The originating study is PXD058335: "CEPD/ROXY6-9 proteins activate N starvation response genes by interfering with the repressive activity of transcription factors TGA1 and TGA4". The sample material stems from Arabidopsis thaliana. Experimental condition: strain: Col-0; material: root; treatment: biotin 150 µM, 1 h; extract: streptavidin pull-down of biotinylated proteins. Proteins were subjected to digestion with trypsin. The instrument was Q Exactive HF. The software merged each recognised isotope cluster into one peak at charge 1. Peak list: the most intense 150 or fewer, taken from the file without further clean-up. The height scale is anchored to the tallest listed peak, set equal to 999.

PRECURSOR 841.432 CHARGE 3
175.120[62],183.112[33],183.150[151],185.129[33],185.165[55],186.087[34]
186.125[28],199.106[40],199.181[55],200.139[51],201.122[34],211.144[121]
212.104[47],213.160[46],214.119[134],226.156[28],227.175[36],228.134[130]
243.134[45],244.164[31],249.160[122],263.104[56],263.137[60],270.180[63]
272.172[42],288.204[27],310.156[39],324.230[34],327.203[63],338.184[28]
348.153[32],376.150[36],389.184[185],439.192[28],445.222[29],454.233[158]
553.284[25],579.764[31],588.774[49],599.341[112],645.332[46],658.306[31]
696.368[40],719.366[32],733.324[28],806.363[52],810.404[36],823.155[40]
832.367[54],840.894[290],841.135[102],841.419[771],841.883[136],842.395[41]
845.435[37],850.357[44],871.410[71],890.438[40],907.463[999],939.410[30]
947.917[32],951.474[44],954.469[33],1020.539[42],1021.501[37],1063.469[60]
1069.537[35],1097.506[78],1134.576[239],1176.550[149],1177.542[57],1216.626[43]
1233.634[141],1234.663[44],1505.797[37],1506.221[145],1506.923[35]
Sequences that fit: {"FDSSGENLVNLIVNLPNGTSLYR": "99%"}
Mods: none; Bonds covered: 12 of 22; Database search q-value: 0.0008; Precursor neutral mass: 2521.274 Da; Residues whose order the peaks leave open: F1-D2, S3-L8, V9-N10, G18-L21
Ions assigned: y1 (175.120), b2 (263.104), internal NLV (327.203), y2 (338.184), y8-H2O++ (445.222), y8++ (454.233), y6 (696.368), y7 (810.404), b8 (850.357), y8-NH3 (890.438), y8 (907.463), y9 (1020.539), b10 (1063.469), y10 (1134.576), b11 (1176.550), y11-NH3 (1216.626), y11 (1233.634)